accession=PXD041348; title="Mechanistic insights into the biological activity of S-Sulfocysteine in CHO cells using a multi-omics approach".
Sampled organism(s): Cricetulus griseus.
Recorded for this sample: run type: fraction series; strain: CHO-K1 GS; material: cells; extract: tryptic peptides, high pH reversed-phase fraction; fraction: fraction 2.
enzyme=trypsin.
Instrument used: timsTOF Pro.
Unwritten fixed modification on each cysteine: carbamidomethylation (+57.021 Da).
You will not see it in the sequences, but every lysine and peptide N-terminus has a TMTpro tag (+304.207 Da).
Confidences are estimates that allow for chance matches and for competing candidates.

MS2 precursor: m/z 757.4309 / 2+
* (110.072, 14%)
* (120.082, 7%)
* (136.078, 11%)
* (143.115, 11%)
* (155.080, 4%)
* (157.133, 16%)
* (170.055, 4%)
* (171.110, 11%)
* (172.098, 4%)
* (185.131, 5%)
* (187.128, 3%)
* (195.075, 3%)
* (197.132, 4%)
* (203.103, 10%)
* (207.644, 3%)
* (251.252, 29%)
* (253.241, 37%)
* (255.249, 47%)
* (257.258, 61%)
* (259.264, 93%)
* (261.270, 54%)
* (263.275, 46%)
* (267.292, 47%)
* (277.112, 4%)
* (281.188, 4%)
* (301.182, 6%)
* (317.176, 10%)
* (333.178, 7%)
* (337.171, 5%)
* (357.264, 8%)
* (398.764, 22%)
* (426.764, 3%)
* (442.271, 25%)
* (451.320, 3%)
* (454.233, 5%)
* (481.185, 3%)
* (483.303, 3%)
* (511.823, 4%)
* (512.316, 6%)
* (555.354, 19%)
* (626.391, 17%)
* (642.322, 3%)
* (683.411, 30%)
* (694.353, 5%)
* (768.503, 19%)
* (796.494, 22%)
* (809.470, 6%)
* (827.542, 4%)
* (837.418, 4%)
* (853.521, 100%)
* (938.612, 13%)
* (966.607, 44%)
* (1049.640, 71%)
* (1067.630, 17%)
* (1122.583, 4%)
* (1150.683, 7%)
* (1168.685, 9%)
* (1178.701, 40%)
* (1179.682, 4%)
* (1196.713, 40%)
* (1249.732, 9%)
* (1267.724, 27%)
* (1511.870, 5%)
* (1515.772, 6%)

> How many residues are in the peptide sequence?
12 amino acid residues.

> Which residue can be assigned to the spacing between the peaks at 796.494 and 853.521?
The residue mass of glycine (G) is 57.021, which matches the gap of 57.027.

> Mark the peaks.
442.27 -> b1 +H; 555.35 -> b2 +L; 626.39 -> b3 +A; 683.41 -> b4 +G; 796.49 -> b5 +L; 853.52 -> b6 +G; 966.61 -> b7 +L; 1267.72 -> b10 +TEA; 1049.64 -> b8-18; 768.50 -> a5; 938.61 -> a7; 110.07 -> imm(H)

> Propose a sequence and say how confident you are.
HLAGLGLTEAID
Conf.: confident

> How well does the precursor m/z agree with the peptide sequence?
The calculated value is m/z 757.4309, and the resulting error is 0.0 ppm.

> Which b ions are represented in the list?
b1, b2, b3, b4, b5, b6, b7 and b10.

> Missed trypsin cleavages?
Zero.

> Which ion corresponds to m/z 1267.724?
That peak, m/z 1267.724, is b10: the first 10 residues (HLAGLGLTEA), charge 1+.